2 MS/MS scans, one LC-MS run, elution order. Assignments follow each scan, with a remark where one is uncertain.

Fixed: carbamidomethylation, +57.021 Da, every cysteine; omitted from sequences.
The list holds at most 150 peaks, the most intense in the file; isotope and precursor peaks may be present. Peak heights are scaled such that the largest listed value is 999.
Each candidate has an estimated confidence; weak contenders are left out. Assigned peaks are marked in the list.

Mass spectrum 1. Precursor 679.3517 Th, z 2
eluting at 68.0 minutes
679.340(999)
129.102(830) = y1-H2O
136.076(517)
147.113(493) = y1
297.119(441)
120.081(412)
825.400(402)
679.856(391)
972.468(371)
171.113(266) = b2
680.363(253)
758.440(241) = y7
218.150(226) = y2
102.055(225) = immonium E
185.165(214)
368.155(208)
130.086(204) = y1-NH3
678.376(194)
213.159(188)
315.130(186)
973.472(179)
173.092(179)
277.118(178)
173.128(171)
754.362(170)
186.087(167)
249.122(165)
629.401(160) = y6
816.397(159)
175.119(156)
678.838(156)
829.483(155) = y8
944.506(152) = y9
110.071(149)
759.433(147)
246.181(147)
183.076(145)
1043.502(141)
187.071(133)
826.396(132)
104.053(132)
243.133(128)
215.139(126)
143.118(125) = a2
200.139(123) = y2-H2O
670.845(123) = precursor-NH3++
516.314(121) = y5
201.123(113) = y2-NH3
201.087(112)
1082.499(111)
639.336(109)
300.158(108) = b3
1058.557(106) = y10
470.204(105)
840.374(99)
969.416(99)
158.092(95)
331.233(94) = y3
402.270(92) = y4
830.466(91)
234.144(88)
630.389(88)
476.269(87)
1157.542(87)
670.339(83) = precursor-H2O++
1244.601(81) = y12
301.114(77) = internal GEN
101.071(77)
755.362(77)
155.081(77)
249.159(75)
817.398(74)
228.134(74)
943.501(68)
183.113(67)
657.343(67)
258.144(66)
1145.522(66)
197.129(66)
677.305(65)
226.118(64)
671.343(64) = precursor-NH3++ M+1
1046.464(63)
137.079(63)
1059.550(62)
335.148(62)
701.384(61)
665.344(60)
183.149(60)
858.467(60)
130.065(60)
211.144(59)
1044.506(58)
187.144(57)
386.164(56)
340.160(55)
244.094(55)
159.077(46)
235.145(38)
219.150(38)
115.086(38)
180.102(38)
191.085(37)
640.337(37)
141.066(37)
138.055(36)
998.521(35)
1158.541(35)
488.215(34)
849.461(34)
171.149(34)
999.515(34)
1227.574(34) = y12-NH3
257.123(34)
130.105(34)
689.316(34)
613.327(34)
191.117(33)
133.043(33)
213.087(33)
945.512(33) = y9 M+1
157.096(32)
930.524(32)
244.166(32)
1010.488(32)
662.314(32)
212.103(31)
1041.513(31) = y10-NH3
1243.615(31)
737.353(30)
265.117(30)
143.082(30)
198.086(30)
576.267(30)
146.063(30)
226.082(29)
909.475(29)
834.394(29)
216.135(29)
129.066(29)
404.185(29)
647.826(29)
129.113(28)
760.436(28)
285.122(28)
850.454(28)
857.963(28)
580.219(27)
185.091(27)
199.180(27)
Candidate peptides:
  LGENN(+0.98)AELNALAK, probability 0.95
Formula: C57H96N16O22 | Theoretical neutral mass: 1356.6885 Da | Bonds covered: 12 of 12

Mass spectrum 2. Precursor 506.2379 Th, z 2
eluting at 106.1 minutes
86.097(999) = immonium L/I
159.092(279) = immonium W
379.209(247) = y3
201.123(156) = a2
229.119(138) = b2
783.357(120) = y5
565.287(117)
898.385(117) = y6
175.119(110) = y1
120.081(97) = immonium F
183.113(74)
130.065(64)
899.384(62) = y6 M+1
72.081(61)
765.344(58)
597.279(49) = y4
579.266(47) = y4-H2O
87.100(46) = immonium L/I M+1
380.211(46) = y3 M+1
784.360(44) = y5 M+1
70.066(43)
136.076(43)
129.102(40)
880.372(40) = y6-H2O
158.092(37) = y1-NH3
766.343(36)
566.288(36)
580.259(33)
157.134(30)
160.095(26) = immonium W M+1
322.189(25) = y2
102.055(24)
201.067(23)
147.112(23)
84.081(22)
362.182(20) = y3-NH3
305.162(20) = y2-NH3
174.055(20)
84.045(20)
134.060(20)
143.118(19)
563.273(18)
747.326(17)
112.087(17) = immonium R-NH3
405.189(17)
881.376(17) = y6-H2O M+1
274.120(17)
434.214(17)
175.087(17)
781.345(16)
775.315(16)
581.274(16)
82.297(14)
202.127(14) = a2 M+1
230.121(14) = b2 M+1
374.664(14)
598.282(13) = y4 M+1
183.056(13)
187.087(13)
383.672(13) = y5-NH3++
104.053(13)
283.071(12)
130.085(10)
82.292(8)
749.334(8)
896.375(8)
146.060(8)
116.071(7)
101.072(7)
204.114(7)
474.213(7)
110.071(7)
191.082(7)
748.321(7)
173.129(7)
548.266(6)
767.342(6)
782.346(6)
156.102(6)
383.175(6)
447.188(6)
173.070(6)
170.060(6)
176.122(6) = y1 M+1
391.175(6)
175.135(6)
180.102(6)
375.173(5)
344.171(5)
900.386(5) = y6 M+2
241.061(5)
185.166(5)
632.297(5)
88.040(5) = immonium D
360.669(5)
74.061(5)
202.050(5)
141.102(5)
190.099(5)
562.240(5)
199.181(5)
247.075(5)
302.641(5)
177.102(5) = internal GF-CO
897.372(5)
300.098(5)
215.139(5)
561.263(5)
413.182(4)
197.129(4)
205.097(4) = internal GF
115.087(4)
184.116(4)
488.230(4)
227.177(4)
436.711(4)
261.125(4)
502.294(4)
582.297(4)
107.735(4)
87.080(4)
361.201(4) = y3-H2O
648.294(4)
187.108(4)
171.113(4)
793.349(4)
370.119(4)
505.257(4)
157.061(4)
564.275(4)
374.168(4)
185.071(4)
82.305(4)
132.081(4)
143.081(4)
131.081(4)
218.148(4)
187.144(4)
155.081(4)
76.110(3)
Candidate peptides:
  IDWW(+31.99)GFR, probability 0.80
  IDW(+31.99)WGFR, probability 0.10
Positional isomers that this scan does not fully resolve.

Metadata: Proteins were proteolysed with trypsin.